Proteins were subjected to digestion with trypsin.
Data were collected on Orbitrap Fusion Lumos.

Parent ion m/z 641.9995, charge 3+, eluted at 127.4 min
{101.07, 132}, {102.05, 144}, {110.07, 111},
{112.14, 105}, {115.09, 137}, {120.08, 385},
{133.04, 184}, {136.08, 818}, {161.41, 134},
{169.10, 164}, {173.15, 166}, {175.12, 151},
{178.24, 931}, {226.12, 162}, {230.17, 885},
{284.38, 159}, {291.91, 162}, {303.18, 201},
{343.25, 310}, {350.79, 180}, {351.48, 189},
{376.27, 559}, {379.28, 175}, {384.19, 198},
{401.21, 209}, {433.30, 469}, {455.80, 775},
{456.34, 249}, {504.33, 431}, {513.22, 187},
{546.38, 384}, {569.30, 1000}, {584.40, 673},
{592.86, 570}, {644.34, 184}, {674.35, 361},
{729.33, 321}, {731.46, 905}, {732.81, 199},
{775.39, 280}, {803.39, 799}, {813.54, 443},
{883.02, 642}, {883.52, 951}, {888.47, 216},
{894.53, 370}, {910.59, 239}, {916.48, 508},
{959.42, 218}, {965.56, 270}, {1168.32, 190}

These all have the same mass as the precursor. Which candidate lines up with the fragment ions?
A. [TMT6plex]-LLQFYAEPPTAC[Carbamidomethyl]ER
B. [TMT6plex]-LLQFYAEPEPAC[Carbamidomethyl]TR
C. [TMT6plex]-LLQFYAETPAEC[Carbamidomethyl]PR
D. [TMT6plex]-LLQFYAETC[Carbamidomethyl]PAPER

D = [TMT6plex]-LLQFYAETC[Carbamidomethyl]PAPER. b and y ions matched in the spectrum: 8 for A, 8 for B, 9 for C and 11 for D.

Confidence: 99%
Identified fragments:
| m/z | ion |
|---|---|
| 175.12 | y1 |
| 401.21 | y3 |
| 569.30 | y5 |
| 729.33 | y6 |
| 959.42 | y8 |
| 343.25 | b1 |
| 456.34 | b2 |
| 584.40 | b3 |
| 731.46 | b4 |
| 894.53 | b5 |
| 965.56 | b6 |
| 384.19 | y3-NH3 |
| 101.07 | Imm-Q |
| 102.05 | Imm-E |
| 120.08 | Imm-F |
| 133.04 | Imm-C(cam) |
| 136.08 | Imm-Y |
| 230.17 | whole tag |